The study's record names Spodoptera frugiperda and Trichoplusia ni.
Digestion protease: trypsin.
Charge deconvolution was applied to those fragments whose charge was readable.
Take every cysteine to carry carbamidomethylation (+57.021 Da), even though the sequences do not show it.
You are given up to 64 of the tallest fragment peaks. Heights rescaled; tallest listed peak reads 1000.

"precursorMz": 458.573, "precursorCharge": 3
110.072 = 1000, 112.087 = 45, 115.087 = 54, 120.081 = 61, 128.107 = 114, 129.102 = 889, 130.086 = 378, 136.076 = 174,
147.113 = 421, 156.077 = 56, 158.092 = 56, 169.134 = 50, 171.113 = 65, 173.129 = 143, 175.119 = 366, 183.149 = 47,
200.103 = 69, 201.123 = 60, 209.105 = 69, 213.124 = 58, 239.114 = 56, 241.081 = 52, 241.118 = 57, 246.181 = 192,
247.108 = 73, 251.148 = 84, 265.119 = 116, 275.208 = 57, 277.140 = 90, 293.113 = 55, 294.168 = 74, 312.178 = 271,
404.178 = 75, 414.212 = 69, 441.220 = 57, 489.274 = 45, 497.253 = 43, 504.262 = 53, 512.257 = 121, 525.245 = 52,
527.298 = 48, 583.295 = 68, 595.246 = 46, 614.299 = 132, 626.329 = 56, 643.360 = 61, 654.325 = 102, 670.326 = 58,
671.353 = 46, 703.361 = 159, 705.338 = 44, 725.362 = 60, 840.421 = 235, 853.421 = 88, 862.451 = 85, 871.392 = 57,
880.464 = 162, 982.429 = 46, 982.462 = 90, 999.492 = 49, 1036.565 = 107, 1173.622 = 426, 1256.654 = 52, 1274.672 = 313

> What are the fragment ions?
y1 = 147.11; y2 = 246.18; y4 = 504.26; y6 = 703.36; y7 = 840.42; b5 = 671.35; b8 = 999.49; b10++ = 614.30; y1-H2O = 129.10; y1-NH3 = 130.09; b2-NH3 = 241.12; b3-NH3 = 404.18; b5-NH3 = 654.33; b6-NH3 = 725.36; b7-NH3 = 853.42; b8-NH3 = 982.46; a5 = 643.36; internal-YLH = 414.21; imm(H) = 110.07; imm(Y) = 136.08

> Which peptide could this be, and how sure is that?
  KEYLHAQEEVK: 0.99

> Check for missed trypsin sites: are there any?
Missed cleavages: 1; C-terminal to K1.

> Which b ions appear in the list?
b5, b8 and b10.

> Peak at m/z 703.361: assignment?
Identity of m/z 703.361: y6 - the last 6 residues (AQEEVK), charge 1+.

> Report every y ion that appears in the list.
y1, y2, y4, y6 and y7.